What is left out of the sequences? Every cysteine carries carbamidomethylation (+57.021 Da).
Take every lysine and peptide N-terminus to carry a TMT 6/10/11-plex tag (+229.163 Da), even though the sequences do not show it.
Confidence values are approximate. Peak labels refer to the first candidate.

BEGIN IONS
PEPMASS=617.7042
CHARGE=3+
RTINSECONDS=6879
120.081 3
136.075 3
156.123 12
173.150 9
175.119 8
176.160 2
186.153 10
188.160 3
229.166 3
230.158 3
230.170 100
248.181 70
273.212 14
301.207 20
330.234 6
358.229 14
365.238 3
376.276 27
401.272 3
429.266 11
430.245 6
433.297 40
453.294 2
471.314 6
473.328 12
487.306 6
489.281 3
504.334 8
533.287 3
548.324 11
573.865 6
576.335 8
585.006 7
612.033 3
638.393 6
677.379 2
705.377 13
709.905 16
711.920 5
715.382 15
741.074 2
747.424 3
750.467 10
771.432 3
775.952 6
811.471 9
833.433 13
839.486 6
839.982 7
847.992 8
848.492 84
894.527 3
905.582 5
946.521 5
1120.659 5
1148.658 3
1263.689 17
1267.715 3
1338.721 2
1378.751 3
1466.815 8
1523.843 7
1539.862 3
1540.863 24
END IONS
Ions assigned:
- 376.276: y_1 +K
- 433.297: y_2 +G
- 548.324: y_3 +D
- 905.582: y_4 +K
- 453.294: y_4 2+
- 573.865: y_6 2+ +QL
- 638.393: y_7 2+ +E
- 711.920: y_8 2+ +F
- 775.952: y_9 2+ +Q
- 301.207: b_1 +A
- 429.266: b_2 +Q
- 576.335: b_3 +F
- 705.377: b_4 +E
- 833.433: b_5 +Q
- 946.521: b_6 +L
- 709.905: b_8 2+ +KD
- 273.212: a_1
- 401.272: a_2
- 677.379: a_4
- 612.033: precursor-NH3 3+
- 120.081: imm. F
- 230.170: whole tag
Peptide call: AQFEQLKDGK [very high]
PTMs: only the fixed ones; Chemical formula: C75[13C]12H142N17[15N]3O23; Error: +2.0 ppm; Explained intensity: 43%; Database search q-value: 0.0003; Protein's organism: Homo sapiens; Order not shown by the fragments: none

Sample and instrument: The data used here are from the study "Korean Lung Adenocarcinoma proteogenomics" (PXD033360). The sample originates from Homo sapiens. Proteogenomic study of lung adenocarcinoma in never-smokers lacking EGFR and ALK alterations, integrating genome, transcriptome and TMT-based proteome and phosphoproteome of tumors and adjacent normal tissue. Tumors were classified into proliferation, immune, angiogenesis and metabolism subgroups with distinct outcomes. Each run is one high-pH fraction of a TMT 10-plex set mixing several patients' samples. Sample details: material: lung tissue; clinical group: never-smoker lung adenocarcinoma without EGFR or ALK alteration; extract: tryptic peptides, high-pH reversed-phase fraction, global proteome; fraction: 6. Proteins were cut into peptides with trypsin. The instrument in this experiment was Q Exactive; ions were fragmented by HCD.